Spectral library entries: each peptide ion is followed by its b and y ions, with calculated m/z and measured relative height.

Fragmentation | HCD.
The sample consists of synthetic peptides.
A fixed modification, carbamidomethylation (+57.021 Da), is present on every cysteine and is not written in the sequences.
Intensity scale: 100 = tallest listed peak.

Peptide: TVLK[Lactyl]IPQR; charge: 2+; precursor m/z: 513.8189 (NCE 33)
(175.119,12) = y1,
(201.123,34) = b2,
(303.178,1) = y2,
(314.207,29) = b3,
(357.219,1) = y5^2,
(400.230,59) = y3,
(413.761,10) = y6^2,
(463.295,1) = y7^2,
(513.314,50) = y4,
(514.324,15) = b4,
(627.408,1) = b5,
(713.430,53) = y5,
(826.515,100) = y6,
(925.583,2) = y7

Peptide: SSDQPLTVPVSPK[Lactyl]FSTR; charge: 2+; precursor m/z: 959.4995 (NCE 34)
(175.071,4) = b2,
(175.119,9) = y1,
(276.167,1) = y2,
(290.098,3) = b3,
(363.199,2) = y3,
(418.157,6) = b4,
(510.267,1) = y4,
(515.210,1) = b5,
(628.294,1) = b6,
(729.341,1) = b7,
(807.436,6) = y6,
(828.410,1) = b8,
(894.468,6) = y7,
(993.536,1) = y8,
(1090.589,100) = y9,
(1189.658,15) = y10,
(1290.705,13) = y11,
(1403.789,3) = y12,
(1500.842,14) = y13

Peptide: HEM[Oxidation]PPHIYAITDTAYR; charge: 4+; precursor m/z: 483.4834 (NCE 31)
(175.119,62) = y1,
(267.109,6) = b2,
(338.182,25) = y2,
(341.157,12) = b8^3,
(373.158,56) = b6^2,
(409.219,24) = y3,
(414.144,7) = b3,
(429.700,49) = b7^2,
(436.213,1) = b11^3,
(510.267,33) = y4,
(511.232,75) = b8^2,
(546.750,100) = b9^2,
(603.292,19) = b10^2,
(625.294,14) = y5,
(653.816,1) = b11^2,
(711.330,6) = b12^2,
(726.342,15) = y6,
(745.309,6) = b6,
(858.393,3) = b7,
(1021.456,2) = b8,
(1092.493,2) = b9

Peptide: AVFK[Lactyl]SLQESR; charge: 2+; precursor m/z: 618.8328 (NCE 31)
(171.113,36) = b2,
(175.119,29) = y1,
(262.151,26) = y2,
(303.168,1) = b5^2,
(318.181,6) = b3,
(360.188,1) = y6^2,
(391.194,10) = y3,
(460.246,5) = y7^2,
(488.261,2) = b8^2,
(518.297,1) = b4,
(519.252,27) = y4,
(533.780,5) = y8^2,
(605.329,1) = b5,
(632.336,22) = y5,
(719.368,100) = y6,
(919.484,46) = y7,
(975.515,1) = b8,
(1066.553,40) = y8

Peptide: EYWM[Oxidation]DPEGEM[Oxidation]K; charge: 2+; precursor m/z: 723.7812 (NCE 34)
(147.113,23) = y1,
(293.113,14) = b2,
(294.148,25) = y2,
(305.131,14) = y5^2,
(353.657,2) = y6^2,
(423.191,3) = y3,
(479.193,6) = b3,
(480.212,31) = y4,
(577.728,5) = y9^2,
(609.255,7) = y5,
(626.228,2) = b4,
(706.308,100) = y6,
(821.335,35) = y7,
(968.370,28) = y8,
(1154.449,11) = y9

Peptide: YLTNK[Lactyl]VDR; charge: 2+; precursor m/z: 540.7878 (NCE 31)
(175.119,17) = y1,
(277.155,23) = b2,
(290.146,9) = y2,
(295.169,1) = y4^2,
(352.190,2) = y5^2,
(378.202,4) = b3,
(389.214,14) = y3,
(402.714,3) = y6^2,
(459.256,2) = y7^2,
(589.330,10) = y4,
(692.361,1) = b5,
(703.373,23) = y5,
(791.430,1) = b6,
(804.421,100) = y6,
(906.457,1) = b7,
(917.505,14) = y7